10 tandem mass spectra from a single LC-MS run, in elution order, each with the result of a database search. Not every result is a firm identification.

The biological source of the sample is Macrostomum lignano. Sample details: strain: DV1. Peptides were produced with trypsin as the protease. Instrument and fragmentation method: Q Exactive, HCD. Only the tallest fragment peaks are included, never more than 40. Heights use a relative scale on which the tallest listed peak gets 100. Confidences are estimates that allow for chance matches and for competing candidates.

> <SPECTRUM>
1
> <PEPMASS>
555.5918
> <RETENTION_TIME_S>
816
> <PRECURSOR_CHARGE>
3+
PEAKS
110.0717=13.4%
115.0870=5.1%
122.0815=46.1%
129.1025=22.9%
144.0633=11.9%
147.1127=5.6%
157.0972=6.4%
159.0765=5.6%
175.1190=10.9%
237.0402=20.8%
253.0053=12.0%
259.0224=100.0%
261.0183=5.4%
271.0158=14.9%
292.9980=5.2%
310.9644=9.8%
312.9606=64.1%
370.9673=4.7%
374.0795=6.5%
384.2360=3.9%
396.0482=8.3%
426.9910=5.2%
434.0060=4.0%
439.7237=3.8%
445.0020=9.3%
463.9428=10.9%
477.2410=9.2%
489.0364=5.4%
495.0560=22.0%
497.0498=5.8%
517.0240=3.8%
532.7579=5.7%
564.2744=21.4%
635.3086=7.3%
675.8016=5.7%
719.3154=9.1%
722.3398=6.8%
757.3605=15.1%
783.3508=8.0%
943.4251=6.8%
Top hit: RVGASGGGDADSASGSGTR (probable, 90%)
Mods: none | Formula: C62H105N25O29 | Theoretical neutral mass: 1663.7510 Da | Mass error: +1.5 ppm | Precursor neutral mass: 1663.754 Da
Peak annotations: {"y(6)": 564.2744, "b(9)": 757.3605, "y(1)": 175.1190, "y(5)": 477.2410, "y(7)": 635.3086, "y(8)": 722.3398, "b(11)": 943.4251, "b(4)": 384.2360}

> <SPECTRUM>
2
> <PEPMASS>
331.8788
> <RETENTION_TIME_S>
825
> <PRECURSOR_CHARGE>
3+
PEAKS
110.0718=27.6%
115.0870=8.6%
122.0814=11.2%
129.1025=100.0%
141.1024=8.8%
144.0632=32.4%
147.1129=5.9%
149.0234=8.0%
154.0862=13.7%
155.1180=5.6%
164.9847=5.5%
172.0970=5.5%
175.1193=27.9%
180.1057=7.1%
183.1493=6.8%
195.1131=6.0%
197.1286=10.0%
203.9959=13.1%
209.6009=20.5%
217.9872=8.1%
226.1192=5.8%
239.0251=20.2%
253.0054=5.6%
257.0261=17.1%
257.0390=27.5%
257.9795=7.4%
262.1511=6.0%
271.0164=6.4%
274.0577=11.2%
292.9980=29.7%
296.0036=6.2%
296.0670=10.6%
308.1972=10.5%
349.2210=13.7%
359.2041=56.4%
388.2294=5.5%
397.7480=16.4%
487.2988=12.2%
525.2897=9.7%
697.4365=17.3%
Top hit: KAPPIKPSR (confident, 99%)
Mods: none | Formula: C45H80N14O11 | Theoretical neutral mass: 992.6131 Da | Mass error: +1.5 ppm | Precursor neutral mass: 992.615 Da
Peak annotations: {"y(3)": 359.2041, "y(1)": 175.1193, "y(6)": 697.4365, "y(7)^2": 397.7480, "y(6)^2": 349.2210, "y(4)": 487.2988, "PPI internal": 308.1972, "y(3)^2": 180.1057, "y(2)": 262.1511}

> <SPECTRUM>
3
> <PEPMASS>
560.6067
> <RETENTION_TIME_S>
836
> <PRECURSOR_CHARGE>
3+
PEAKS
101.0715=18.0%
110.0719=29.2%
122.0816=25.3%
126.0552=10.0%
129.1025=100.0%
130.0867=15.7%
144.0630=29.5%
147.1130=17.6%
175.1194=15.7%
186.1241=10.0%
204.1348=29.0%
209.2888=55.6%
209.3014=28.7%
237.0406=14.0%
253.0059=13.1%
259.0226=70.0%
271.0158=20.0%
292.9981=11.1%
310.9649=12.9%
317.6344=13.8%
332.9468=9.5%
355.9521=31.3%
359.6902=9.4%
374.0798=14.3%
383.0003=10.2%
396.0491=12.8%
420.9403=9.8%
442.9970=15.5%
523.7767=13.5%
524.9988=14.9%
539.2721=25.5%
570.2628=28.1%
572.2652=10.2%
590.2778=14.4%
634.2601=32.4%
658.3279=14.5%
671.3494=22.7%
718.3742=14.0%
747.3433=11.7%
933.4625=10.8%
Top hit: SRM[+15.9949]QDLSQKEQEGK (probable, 90%)
Mods: oxidation on M3 | Formula: C66H114N22O27S | Theoretical neutral mass: 1678.7944 Da | Mass error: +2.3 ppm | Precursor neutral mass: 1678.798 Da
Peak annotations: {"y(1)-18": 129.1025, "b(5)": 634.2601, "y(2)": 204.1348, "b(5)-64": 570.2628, "precursor-64^3": 539.2721, "Q immonium": 101.0715, "y(1)": 147.1130, "y(1)-17": 130.0867, "y(5)": 590.2778, "y(6)": 718.3742, "b(5)^2": 317.6344, "y(9)^2": 523.7767, "b(6)": 747.3433, "y(8)": 933.4625, "y(5)-18": 572.2652, "y(2)-18": 186.1241, "y(6)^2": 359.6902}

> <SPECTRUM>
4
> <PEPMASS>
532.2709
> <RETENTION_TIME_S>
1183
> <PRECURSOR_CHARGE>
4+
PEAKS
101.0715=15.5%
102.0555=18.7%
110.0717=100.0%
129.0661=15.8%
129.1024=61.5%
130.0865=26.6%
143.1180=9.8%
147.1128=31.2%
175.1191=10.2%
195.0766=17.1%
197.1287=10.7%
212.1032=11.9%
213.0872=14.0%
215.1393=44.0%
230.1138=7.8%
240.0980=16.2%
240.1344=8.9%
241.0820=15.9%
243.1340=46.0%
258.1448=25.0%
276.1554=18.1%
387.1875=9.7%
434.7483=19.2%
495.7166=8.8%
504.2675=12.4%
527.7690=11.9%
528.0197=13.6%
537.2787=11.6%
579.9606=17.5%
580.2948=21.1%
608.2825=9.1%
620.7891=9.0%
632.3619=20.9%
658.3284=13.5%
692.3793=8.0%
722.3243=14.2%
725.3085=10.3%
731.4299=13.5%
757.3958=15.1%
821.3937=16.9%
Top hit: QEIEQDHQLHHVKVEEK (probable, 90%)
Mods: none | Formula: C91H144N28O31 | Theoretical neutral mass: 2125.0552 Da | Mass error: -0.3 ppm | Protein's organism: Macrostomum lignano | Precursor neutral mass: 2125.054 Da
Peak annotations: {"H immonium": 110.0717, "y(1)-18": 129.1024, "EI internal": 243.1340, "EI-28 internal": 215.1393, "y(1)": 147.1128, "y(1)-17": 130.0865, "y(2)-18": 258.1448, "y(5)": 632.3619, "y(7)^2": 434.7483, "E immonium": 102.0555, "y(2)": 276.1554, "b(2)-18": 240.0980, "b(2)-17": 241.0820, "a(1)": 101.0715, "precursor-17^4": 528.0197, "y(6)": 731.4299, "y(4)": 504.2675, "precursor-18^4": 527.7690, "b(6)-18": 725.3085, "y(3)-18": 387.1875, "b(10)-18^2": 620.7891, "b(8)-18^2": 495.7166, "y(11)^2": 692.3793, "a(2)": 230.1138}

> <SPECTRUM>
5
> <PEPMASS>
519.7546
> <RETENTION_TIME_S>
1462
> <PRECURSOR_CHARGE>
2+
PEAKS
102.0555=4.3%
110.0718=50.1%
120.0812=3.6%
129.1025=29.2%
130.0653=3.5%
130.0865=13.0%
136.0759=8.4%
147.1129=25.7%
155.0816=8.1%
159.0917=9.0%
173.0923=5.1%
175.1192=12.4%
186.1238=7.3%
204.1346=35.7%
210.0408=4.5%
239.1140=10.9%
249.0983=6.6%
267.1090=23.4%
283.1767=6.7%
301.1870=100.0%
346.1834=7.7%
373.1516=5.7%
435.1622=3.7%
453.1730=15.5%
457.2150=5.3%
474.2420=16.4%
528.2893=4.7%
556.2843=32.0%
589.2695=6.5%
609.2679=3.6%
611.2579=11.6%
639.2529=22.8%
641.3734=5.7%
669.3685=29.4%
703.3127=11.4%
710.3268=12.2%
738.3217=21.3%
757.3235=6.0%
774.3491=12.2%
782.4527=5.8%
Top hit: HEGEWVPGK (confident, 99%)
Mods: none | Formula: C47H67N13O14 | Theoretical neutral mass: 1037.4930 Da | Mass error: +1.5 ppm | Protein's organism: Macrostomum lignano | Precursor neutral mass: 1037.495 Da
Peak annotations: {"y(3)": 301.1870, "H immonium": 110.0718, "y(2)": 204.1346, "y(1)-18": 129.1025, "y(1)": 147.1129, "b(2)": 267.1090, "b(5)": 639.2529, "b(6)": 738.3217, "b(4)": 453.1730, "y(1)-17": 130.0865, "a(6)": 710.3268, "a(5)": 611.2579, "a(2)": 239.1140, "W immonium": 159.0917, "PG internal": 155.0816, "y(2)-18": 186.1238, "y(3)-18": 283.1767, "b(2)-18": 249.0983, "GEW internal": 373.1516, "E immonium": 102.0555, "b(4)-18": 435.1622}
Likely also present: NGRVEIIANDQGNR, charge 3, m/z 519.27; its peaks: y(1) 175.1192, y(3) 346.1834, y(4) 474.2420, b(5) 556.2843, y(5) 589.2695, b(6) 669.3685, y(6) 703.3127, y(7) 774.3491, b(7) 782.4527

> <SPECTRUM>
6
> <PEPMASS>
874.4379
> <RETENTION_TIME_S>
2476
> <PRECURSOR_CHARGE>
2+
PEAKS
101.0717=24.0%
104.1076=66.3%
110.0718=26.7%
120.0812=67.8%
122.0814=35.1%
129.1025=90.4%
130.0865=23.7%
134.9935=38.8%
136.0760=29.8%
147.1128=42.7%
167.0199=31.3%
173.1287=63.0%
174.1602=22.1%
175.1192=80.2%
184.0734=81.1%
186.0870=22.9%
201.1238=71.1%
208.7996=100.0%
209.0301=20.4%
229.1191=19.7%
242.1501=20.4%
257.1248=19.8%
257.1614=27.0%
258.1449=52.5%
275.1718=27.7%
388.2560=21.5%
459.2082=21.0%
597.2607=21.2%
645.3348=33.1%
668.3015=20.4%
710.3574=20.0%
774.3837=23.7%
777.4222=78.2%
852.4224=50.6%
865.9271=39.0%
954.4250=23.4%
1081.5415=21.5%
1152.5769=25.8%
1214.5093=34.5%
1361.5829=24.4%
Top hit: TVEELQEQMESLRR (possible, 60%)
Precursor neutral mass: 1746.861 Da
Peak annotations: {"y(1)": 175.1192, "b(2)": 201.1238, "a(2)": 173.1287, "precursor-17^2": 865.9271, "y(10)^2": 645.3348, "Q immonium": 101.0717, "y(12)^2": 774.3837, "b(4)": 459.2082}
Likely also present: DLGSSHASQAMEFLQK, charge 2, m/z 874.92; its peaks: y(1) 147.1128, b(2) 229.1191, y(2) 275.1718, y(3) 388.2560, b(6) 597.2607, b(7) 668.3015, b(10) 954.4250, y(9) 1081.5415, y(10) 1152.5769, b(12) 1214.5093, b(13) 1361.5829

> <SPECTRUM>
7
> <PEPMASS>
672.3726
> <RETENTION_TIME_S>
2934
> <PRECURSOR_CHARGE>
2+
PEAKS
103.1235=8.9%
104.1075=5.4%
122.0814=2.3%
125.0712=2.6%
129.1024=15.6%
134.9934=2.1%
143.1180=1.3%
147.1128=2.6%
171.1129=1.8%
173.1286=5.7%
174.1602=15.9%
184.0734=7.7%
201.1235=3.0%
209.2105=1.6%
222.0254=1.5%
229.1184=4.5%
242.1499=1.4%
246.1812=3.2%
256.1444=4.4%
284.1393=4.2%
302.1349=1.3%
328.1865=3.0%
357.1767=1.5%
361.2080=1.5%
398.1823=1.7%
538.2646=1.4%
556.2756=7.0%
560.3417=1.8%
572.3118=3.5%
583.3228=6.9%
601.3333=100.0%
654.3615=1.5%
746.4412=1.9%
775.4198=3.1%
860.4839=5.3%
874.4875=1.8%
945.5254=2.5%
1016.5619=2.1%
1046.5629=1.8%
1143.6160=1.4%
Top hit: LDVAAVSDVIDVK (probable, 90%)
Mods: none | Formula: C59H102N14O21 | Theoretical neutral mass: 1342.7344 Da | Mass error: -2.8 ppm | Precursor neutral mass: 1342.731 Da
Peak annotations: {"y(1)-18": 129.1024, "b(2)": 229.1184, "y(2)": 246.1812, "y(7)": 775.4198, "a(2)": 201.1235, "b(3)": 328.1865, "y(1)": 147.1128, "y(9)": 945.5254, "y(10)": 1016.5619, "y(8)": 874.4875, "y(3)": 361.2080}

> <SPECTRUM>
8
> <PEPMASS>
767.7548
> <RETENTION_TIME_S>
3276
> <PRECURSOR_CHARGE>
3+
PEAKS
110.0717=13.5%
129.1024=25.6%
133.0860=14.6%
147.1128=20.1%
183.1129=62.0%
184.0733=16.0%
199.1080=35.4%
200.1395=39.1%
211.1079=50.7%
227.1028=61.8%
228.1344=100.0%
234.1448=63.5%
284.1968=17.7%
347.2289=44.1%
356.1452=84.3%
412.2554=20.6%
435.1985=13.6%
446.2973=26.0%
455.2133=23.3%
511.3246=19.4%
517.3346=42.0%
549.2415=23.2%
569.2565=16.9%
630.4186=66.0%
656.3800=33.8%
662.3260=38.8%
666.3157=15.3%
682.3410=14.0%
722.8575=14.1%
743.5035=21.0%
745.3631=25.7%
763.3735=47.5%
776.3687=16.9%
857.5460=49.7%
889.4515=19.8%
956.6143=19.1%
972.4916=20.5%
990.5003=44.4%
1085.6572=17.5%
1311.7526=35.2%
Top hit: LNPAEHNLTPEEVNILAVISK (confident, 99%)
Mods: none | Formula: C102H169N27O33 | Theoretical neutral mass: 2300.2376 Da | Mass error: +2.2 ppm | Precursor neutral mass: 2300.243 Da
Peak annotations: {"b(2)": 228.1344, "PEE internal": 356.1452, "y(6)": 630.4186, "y(2)": 234.1448, "PE internal": 227.1028, "b(2)-17": 211.1079, "y(8)": 857.5460, "b(9)": 990.5003, "y(3)": 347.2289, "y(5)": 517.3346, "a(2)": 200.1395, "b(6)": 662.3260, "TP internal": 199.1080, "y(12)": 1311.7526, "y(12)^2": 656.3800, "y(4)": 446.2973, "y(1)-18": 129.1024, "PEEV internal": 455.2133, "PAEHN internal": 549.2415, "y(7)": 743.5035, "NILA internal": 412.2554, "b(9)-18": 972.4916, "y(1)": 147.1128, "b(8)": 889.4515, "y(9)": 956.6143, "LAV internal": 284.1968, "y(10)": 1085.6572, "b(7)": 776.3687, "PEEVN internal": 569.2565, "b(13)^2": 722.8575, "PEEVNI internal": 682.3410, "PAEH internal": 435.1985, "H immonium": 110.0717}

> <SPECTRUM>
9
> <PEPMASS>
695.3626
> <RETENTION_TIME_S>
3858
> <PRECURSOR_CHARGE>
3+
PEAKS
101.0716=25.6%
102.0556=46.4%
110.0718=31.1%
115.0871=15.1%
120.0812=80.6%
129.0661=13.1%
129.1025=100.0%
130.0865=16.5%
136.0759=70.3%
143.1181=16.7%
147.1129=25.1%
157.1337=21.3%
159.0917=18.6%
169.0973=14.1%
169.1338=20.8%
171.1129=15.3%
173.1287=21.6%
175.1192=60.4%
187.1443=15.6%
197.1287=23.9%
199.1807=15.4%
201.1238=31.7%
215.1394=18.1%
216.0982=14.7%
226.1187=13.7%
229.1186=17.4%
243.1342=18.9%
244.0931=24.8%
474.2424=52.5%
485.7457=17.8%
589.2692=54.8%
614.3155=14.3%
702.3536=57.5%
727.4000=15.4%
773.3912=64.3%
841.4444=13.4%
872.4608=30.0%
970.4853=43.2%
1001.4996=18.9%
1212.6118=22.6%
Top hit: KLEQDINELEVALDNANR (confident, 99%)
Mods: none | Formula: C87H146N26O33 | Theoretical neutral mass: 2083.0546 Da | Mass error: +5.5 ppm | Precursor neutral mass: 2083.066 Da
Peak annotations: {"y(7)": 773.3912, "y(1)": 175.1192, "y(6)": 702.3536, "y(5)": 589.2692, "y(4)": 474.2424, "E immonium": 102.0556, "b(8)": 970.4853, "y(8)": 872.4608, "Q immonium": 101.0716, "b(10)": 1212.6118, "y(9)": 1001.4996, "b(8)^2": 485.7457, "b(6)": 727.4000, "b(5)": 614.3155, "b(7)": 841.4444}

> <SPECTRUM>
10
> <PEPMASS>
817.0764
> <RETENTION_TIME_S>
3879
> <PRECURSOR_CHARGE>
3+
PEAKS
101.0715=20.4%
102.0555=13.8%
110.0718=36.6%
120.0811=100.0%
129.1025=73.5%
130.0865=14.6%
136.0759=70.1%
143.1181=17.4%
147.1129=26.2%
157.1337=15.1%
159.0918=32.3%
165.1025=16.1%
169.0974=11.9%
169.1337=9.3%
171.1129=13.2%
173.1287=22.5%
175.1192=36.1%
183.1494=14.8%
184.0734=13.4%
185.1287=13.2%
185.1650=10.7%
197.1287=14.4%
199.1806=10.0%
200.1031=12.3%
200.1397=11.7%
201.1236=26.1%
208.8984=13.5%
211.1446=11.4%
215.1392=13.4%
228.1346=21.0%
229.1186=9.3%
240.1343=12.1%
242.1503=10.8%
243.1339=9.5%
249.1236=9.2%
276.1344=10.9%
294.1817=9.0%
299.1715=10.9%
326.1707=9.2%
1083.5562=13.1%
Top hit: AVGAVETLVSSLASAADQTSEEASR (possible, 45%) or LADPKLHEFEQM[+15.9949]DGVLRC[+57.0215]FK (unlikely, 10%)
Precursor neutral mass: 2448.207 Da
Peak annotations (best match): {"y(1)": 175.1192, "b(3)": 228.1346, "Q immonium": 101.0715, "a(2)": 143.1181, "E immonium": 102.0555, "b(2)": 171.1129, "a(3)": 200.1397, "b(4)": 299.1715}